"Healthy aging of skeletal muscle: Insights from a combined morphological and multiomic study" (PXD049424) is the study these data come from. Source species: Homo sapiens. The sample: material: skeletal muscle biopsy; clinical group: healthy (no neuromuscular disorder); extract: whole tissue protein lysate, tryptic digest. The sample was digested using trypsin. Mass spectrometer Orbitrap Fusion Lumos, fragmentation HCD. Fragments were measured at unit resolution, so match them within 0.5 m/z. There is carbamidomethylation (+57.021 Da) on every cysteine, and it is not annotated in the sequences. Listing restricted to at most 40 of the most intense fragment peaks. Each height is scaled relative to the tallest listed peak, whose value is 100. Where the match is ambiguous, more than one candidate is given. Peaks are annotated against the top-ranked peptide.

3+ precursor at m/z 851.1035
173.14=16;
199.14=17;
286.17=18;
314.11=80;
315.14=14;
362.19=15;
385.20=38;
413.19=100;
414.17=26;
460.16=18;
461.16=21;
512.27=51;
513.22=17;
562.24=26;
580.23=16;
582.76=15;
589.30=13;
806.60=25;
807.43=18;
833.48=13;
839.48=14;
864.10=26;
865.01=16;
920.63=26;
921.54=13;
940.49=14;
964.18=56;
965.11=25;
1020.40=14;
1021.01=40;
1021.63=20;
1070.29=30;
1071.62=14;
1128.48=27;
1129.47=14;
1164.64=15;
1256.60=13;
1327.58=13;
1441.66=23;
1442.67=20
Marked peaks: 460.16 = y4, 589.30 = y5, 839.48 = y7, 1071.62 = y9, 1128.48 = y10, 1256.60 = y11, 1327.58 = y12, 1441.66 = y13, 864.10 = y16^2, 920.63 = y17^2, 964.18 = y18^2, 1021.01 = y19^2, 1070.29 = y20^2, 199.14 = b2, 314.11 = b3, 413.19 = b4, 512.27 = b5, 385.20 = a4, 806.60 = y15^2 or b16^2, 940.49 = y8 or b9, 414.17 = b4 isotope, 513.22 = b5 isotope, 1129.47 = y10 isotope, 1442.67 = y13 isotope
Peptide: [Formyl]-IGDVVLSIDGINAQGMTHLEAQNK (85%)
Elemental formula: C108H179N31O38S
Calculated mass: 2550.2748 Da
Mass error: +5.4 ppm
Share of listed intensity explained: 72%
Cleavages seen: 15 of 23
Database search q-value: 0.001
Protein match: PDZ and LIM domain protein 5 (PDLIM5, Q96HC4)
Residues: 46-69
Species: Homo sapiens